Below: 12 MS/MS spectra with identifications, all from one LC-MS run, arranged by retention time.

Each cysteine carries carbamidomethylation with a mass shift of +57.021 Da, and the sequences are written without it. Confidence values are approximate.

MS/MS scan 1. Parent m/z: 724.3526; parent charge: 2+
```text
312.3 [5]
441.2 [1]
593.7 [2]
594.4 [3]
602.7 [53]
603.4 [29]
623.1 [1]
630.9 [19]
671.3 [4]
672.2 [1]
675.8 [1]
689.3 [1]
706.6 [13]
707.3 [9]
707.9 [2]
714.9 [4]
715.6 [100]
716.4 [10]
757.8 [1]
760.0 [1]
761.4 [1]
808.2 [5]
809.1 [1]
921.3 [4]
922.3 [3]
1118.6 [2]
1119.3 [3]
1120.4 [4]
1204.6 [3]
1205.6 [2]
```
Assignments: y2 +MR(+6) = 312.3; y3 +E = 441.2; y5 +TE = 671.3; y6 +H = 808.2; y7 +L = 921.3; y10 +PSV = 1204.6; y10^2 = 602.7; y10-18^2 = 593.7; b10-17 = 1119.3; p-18^2 = 715.6; y5 M+1 = 672.2; y6 M+1 = 809.1; y10 M+1 = 1205.6
Sequences that fit:
#1 QDPSVLHTEEMR(+6) [near certain]

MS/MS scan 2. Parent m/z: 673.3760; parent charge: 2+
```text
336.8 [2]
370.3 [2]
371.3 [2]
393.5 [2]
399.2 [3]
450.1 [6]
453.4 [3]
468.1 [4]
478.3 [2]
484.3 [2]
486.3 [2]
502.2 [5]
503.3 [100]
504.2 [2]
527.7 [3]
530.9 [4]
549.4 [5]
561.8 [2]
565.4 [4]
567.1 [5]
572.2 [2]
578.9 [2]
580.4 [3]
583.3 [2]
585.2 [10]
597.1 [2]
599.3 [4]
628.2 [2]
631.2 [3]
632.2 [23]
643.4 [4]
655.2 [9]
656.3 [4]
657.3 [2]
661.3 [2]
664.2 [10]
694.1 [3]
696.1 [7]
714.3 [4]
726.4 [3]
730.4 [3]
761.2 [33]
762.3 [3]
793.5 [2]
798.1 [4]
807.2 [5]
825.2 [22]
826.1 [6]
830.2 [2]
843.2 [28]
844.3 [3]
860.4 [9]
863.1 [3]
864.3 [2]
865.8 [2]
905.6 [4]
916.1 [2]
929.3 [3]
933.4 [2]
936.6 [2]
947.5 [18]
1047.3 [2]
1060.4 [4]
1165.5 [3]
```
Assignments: y4 = 503.3; y5 +E = 632.2; y6 +E = 761.2; y7 +V = 860.4; y8 +S = 947.5; y9 +I = 1060.4; b4 = 399.2; b6 +SV = 585.2; b7 +E = 714.3; b8 +E = 843.2; b11 +PPQ = 1165.5; y8-18 = 929.3; b5-18 = 468.1; b6-18 = 567.1; b8-18 = 825.2; a4 = 371.3; p-18^2 = 664.2; y4 M+1 = 504.2; y6 M+1 = 762.3; b8-18 M+1 = 826.1; b8 M+1 = 844.3
Sequences that fit:
#1 VSVISVEEPPQR(+6) [near certain]

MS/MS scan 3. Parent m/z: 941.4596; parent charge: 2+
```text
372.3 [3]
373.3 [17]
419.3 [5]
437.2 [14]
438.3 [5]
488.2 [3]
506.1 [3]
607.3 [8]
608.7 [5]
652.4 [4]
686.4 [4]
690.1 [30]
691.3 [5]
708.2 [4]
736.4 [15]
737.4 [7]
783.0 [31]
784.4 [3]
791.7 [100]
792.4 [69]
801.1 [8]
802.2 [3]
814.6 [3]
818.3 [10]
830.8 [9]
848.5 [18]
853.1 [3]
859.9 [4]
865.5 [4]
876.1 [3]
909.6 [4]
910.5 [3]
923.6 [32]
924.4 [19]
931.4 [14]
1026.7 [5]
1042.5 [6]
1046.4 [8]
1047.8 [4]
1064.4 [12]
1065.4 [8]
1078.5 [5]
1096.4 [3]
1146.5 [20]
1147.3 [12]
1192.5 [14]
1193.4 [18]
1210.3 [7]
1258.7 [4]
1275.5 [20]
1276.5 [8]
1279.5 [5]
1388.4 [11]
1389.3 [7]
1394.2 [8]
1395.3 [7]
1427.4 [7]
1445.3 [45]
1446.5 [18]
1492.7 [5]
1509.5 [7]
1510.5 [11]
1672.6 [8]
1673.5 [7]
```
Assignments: y3 +YGK(+6) = 373.3; y4 +D = 488.2; y6 +SD = 690.1; y7 +Q = 818.3; y8 +I = 931.4; y10 +SQ = 1146.5; y11 +E = 1275.5; y12 +L = 1388.4; y13 +G = 1445.3; y14^2 +H = 791.7; y15^2 +L = 848.5; b3 +WLH = 437.2; b5 +GL = 607.3; b6 +E = 736.4; b9 +SQI = 1064.4; b10 +Q = 1192.5; b11 +S = 1279.5; b13 +DD = 1509.5; b14 +Y = 1672.6; y7-17 = 801.1; y9-17 = 1042.5; y14-18^2 = 783.0; b3-18 = 419.3; b9-18 = 1046.4; b13-17 = 1492.7; a6 = 708.2; b3 M+1 = 438.3; y6 M+1 = 691.3; b6 M+1 = 737.4; y7-17 M+1 = 802.2; b9 M+1 = 1065.4; y11 M+1 = 1276.5; y12 M+1 = 1389.3; y13 M+1 = 1446.5; b14 M+1 = 1673.5
Sequences that fit:
#1 WLHGLESQIQSDDYGK(+6) [near certain]

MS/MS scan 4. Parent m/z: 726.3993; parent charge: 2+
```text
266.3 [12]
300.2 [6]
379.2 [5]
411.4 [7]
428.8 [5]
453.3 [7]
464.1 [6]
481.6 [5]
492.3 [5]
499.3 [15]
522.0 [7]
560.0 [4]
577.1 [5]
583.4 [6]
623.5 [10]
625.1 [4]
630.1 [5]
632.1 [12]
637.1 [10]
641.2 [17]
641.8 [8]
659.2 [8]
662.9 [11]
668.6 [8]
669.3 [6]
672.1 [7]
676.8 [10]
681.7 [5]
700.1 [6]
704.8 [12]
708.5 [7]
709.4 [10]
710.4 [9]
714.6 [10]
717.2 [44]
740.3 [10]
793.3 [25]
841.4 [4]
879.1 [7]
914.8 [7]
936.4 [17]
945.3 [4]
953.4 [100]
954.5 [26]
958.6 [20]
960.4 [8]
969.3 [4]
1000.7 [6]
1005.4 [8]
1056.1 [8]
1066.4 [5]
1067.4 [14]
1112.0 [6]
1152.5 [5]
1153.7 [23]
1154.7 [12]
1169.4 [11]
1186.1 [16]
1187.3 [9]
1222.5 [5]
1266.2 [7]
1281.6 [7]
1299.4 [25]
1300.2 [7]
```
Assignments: y2 +IK(+6) = 266.3; y3 +I = 379.2; y4 +L = 492.3; y7 +GED = 793.3; y8 +C = 953.4; y9 +L = 1066.4; y10 +S = 1153.7; y12^2 +AQ = 676.8; b5 = 499.3; b6 +C = 659.2; b9 +GED = 960.4; b12 +LII = 1299.4; y8-17 = 936.4; b11-17 = 1169.4; b6-18 or y11^2 = 641.2; p-18^2 = 717.2; y8 M+1 = 954.5; y10 M+1 = 1154.7; b12 M+1 = 1300.2
Sequences that fit:
#1 VAQSLCGEDLIIK(+6) [near certain]

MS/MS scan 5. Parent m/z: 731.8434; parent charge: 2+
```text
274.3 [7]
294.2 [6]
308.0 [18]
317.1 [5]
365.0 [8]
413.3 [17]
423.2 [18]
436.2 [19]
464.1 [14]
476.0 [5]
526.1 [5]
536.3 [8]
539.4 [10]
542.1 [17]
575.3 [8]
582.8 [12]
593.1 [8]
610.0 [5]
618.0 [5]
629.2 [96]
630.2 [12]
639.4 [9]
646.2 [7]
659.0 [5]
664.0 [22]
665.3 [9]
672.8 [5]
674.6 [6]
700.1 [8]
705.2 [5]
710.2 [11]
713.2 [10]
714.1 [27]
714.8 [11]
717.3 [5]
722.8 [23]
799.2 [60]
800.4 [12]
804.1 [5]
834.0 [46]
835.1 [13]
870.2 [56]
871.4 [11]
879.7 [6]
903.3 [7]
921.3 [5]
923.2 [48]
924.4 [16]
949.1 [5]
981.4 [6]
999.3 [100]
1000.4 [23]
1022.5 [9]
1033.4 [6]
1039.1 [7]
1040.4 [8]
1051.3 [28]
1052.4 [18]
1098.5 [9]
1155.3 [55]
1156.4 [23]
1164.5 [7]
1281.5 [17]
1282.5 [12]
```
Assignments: y4 = 542.1; y5 +S = 629.2; y7 +AV = 799.2; y8 +A = 870.2; y9 +E = 999.3; y10 +V = 1098.5; y11 +G = 1155.3; b2 +FC = 308.0; b3 +G = 365.0; b4 +V = 464.1; b5 +E = 593.1; b6 +A = 664.0; b8 +AV = 834.0; b9 +S = 921.3; y6-18 = 710.2; y9-18 = 981.4; b6-18 = 646.2; b7-18 = 717.3; b9-18 = 903.3; a4 or y8^2 = 436.2; p-18^2 = 722.8; y5 M+1 = 630.2; y7 M+1 = 800.4; b8 M+1 = 835.1; y8 M+1 = 871.4; y9 M+1 = 1000.4; y11 M+1 = 1156.4
Sequences that fit:
#1 FCGVEAAVSEMTR(+6) [near certain]

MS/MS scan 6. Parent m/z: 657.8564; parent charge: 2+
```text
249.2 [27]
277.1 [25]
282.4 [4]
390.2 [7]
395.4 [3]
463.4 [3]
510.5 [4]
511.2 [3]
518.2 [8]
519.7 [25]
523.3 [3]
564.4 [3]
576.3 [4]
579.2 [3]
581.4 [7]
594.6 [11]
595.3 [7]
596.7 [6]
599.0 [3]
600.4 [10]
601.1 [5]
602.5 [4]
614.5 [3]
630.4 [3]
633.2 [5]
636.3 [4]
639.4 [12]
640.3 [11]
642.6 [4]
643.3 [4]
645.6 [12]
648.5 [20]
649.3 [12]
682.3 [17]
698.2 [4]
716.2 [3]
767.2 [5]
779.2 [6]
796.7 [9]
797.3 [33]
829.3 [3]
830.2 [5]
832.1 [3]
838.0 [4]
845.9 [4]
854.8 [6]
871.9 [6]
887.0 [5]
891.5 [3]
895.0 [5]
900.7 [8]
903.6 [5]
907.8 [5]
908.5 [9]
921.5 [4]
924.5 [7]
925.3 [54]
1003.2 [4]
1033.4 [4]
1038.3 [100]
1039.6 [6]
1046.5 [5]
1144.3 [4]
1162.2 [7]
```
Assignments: y5 = 682.3; y6 +D = 797.3; y7 +Q = 925.3; y8 +L = 1038.3; y8^2 = 519.7; y9^2 +L = 576.3; b2 +YL = 277.1; b3 +L = 390.2; b4 +Q = 518.2; b5 +D = 633.2; b8 +TWL = 1033.4; b6-18 = 716.2
Sequences that fit:
#1 YLLQDTWLEK(+6) [near certain]

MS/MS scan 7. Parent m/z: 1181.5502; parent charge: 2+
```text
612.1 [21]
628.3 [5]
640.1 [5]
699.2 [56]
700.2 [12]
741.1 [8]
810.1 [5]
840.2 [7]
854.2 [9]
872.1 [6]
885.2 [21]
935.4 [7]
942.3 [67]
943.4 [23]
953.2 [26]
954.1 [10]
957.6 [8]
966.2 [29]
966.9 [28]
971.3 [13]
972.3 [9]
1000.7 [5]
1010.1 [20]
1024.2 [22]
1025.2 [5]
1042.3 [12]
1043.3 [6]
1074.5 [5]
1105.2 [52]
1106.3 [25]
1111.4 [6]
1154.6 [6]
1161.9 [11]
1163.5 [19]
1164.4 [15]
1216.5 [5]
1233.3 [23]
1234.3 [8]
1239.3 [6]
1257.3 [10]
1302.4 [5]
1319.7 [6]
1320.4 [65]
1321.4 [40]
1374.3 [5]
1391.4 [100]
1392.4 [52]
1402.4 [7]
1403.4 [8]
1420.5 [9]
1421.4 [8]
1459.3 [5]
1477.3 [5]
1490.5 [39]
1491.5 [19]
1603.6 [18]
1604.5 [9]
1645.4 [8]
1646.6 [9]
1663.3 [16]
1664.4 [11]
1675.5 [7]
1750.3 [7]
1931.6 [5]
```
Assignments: y5 = 612.1; y6 +S = 699.2; y7 +W = 885.2; y8 +G = 942.3; y9 +Y = 1105.2; y10 +Q = 1233.3; y11 +S = 1320.4; y12 +A = 1391.4; y13 +V = 1490.5; y14 +L = 1603.6; y17 +PCA = 1931.6; y17^2 = 966.2; y18^2 +S = 1010.1; y19^2 +E = 1074.5; b9 = 971.3; b10 +A = 1042.3; b13 +SQY = 1420.5; y10-17 = 1216.5; y11-18 = 1302.4; y12-17 = 1374.3; b7-18 = 741.1; b8-18 = 854.2; b9-18 = 953.2; b11-18 = 1111.4; b13-18 = 1402.4; b13-17 = 1403.4; b15-17 = 1646.6; y6 M+1 = 700.2; y8 M+1 = 943.4; b9-18 M+1 = 954.1; b9 M+1 = 972.3; b10 M+1 = 1043.3; y9 M+1 = 1106.3; y10 M+1 = 1234.3; y11 M+1 = 1321.4; y12 M+1 = 1392.4; b13 M+1 = 1421.4; y13 M+1 = 1491.5; y14 M+1 = 1604.5
Sequences that fit:
#1 LTESPCALVASQYGWSGNMER(+6) [near certain]

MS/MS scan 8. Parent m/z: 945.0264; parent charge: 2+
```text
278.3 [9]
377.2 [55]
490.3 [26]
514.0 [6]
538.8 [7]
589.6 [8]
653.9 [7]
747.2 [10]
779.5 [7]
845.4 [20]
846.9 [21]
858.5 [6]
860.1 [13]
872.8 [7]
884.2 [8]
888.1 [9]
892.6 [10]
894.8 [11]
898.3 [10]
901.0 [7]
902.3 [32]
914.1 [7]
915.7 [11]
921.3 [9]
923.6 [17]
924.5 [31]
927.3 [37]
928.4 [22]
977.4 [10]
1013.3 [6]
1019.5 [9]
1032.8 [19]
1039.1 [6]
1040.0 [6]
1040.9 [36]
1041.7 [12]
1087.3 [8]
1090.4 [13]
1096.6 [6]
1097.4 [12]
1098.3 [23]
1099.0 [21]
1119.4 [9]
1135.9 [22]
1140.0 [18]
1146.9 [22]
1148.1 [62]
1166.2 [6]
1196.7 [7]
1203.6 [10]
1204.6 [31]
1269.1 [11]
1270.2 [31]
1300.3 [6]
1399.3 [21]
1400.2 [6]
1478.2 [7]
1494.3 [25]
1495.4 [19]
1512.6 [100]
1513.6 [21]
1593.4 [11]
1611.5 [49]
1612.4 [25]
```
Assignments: y2 +PR(+6) = 278.3; y3 +V = 377.2; y4 +I = 490.3; y9 = 977.4; y10 +L = 1090.4; y11 +N = 1204.6; y16^2 = 894.8; b9 = 1013.3; b12 +SAE = 1300.3; b14 +VI = 1512.6; b15 +V = 1611.5; y8-18 = 858.5; a8 = 884.2; b14 M+1 = 1513.6; b15 M+1 = 1612.4
Sequences that fit:
#1 TVNELQNLTSAEVIVPR(+6) [near certain]

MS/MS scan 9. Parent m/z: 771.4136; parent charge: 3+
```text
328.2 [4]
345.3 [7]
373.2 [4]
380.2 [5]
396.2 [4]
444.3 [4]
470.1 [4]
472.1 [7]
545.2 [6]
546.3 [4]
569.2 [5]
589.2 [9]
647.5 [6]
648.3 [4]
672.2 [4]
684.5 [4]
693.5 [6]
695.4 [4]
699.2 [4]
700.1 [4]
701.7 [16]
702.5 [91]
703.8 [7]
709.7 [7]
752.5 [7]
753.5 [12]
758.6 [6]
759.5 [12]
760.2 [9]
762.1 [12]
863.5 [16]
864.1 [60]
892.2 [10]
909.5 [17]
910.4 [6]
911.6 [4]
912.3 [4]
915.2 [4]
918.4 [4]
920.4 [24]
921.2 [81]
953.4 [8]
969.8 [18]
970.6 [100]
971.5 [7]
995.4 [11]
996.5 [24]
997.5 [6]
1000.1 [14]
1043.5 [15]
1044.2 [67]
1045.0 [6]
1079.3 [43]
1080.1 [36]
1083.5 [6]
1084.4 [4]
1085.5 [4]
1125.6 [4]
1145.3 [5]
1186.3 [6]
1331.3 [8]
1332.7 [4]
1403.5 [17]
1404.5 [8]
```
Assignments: y9^2 = 589.2; y11 +PE = 1403.5; y11^2 = 702.5; y14^2 +PLI = 864.1; y15^2 +N = 921.2; y16^2 +V = 970.6; y17^2 +F = 1044.2; y18^2 +A = 1079.3; b4 = 373.2; b5 +V = 472.1; b9 = 909.5; y3-17 = 396.2; b9 M+1 = 910.4; y11 M+1 = 1404.5
Sequences that fit:
#1 GPAFVNPLIPENK(+6)EEEELFK(+6) [very likely]

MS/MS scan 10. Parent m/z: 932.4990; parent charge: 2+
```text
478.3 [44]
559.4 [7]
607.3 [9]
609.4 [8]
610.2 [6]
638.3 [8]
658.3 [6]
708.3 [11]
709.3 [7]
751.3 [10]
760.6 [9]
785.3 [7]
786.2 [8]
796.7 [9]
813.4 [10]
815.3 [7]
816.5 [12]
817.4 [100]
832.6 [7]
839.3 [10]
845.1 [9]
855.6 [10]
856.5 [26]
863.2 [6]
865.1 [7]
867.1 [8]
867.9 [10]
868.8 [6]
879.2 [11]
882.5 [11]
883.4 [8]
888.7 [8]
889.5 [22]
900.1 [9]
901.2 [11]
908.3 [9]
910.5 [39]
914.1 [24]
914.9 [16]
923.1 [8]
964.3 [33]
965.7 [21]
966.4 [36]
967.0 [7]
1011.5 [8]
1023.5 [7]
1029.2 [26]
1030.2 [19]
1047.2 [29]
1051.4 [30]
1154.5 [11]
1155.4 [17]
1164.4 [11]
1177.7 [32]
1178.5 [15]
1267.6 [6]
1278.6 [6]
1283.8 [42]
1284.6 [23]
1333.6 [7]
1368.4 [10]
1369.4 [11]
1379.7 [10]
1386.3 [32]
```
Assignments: y4 = 478.3; y5 +E = 607.3; y7 +PL = 817.4; y8 +F = 964.3; y9 +S = 1051.4; y10 +L = 1164.4; y11 +N = 1278.6; y14^2 +EAN = 796.7; y15^2 +A = 832.6; y16^2 +L = 888.7; b8 = 813.4; b9 +S = 900.1; b10 +F = 1047.2; b13 +PLE = 1386.3; b10-18 = 1029.2; b13-18 = 1368.4; b13-17 = 1369.4; a8 = 785.3
Sequences that fit:
#1 SLAEANNLSFPLEPLSR(+6) [near certain]

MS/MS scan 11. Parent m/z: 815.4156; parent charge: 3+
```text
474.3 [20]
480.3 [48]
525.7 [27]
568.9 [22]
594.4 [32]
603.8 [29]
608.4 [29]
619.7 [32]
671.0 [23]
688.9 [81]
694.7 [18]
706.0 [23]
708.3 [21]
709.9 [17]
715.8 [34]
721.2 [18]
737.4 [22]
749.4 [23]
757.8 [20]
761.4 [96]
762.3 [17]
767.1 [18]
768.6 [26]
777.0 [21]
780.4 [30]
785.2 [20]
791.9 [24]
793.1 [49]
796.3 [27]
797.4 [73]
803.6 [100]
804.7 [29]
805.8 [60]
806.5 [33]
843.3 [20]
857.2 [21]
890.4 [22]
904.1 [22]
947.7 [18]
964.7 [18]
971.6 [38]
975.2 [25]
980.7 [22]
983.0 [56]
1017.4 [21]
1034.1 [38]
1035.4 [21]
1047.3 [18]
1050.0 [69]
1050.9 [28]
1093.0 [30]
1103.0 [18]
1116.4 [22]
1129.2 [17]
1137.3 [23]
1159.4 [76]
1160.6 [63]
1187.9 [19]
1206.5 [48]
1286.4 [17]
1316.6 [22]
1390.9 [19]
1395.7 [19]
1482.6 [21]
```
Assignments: y4 = 480.3; y7 +PLA = 761.4; y8 +E = 890.4; y9^2 +C = 525.7; y10 +S = 1137.3; y11^2 +T = 619.7; y13^2 +TA = 706.0; b10 = 1206.5; b10^2 = 603.8; b16^2 = 947.7; b17^2 +A = 983.0; b12-18^2 = 688.9; b8-17 or b18-18^2 = 1017.4
Sequences that fit:
#1 LQLEYCNLTATSCEPLASVLR(+6) [very likely]

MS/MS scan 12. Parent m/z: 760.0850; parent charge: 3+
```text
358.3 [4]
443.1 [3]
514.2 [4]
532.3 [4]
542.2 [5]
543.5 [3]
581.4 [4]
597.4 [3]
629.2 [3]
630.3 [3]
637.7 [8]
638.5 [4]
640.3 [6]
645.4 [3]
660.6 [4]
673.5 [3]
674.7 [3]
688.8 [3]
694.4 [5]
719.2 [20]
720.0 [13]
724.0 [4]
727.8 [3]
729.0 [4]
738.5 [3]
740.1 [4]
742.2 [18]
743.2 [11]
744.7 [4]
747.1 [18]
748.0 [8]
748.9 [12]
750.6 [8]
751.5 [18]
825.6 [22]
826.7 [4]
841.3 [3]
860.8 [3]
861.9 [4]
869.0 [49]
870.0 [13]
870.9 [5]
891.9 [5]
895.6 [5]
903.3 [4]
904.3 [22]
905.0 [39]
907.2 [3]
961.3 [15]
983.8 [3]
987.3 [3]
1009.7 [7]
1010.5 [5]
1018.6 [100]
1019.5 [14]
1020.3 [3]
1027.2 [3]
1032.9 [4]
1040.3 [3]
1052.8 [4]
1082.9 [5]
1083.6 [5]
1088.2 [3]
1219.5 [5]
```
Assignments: y4 = 532.3; y5 +L = 645.4; y10^2 = 581.4; y12^2 +YL = 719.2; y14^2 +LV = 825.6; y15^2 +S = 869.0; y16^2 +A = 905.0; y17^2 +L = 961.3; y18^2 +D = 1018.6; b3 +LED = 358.3; b5 +LA = 542.2; b7 +SL = 742.2; b8 +V = 841.3; b7 M+1 = 743.2
Sequences that fit:
#1 LEDLASLVYLNESSVLHTLR(+6) [near certain]

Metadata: The sample comes from Mus musculus. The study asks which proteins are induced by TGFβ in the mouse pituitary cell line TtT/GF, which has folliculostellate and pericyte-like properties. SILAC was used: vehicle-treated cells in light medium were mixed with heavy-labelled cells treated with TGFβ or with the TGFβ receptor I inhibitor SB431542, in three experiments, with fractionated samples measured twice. Conditions of this sample: strain: TtT/GF; material: cultured cells; silac mix: vehicle (light) and SB431542 TGFβ receptor I inhibitor (heavy); fraction: fraction 4. The protease used was trypsin. Data were collected on LTQ Orbitrap. Expect fragment mass errors of up to 0.5 m/z.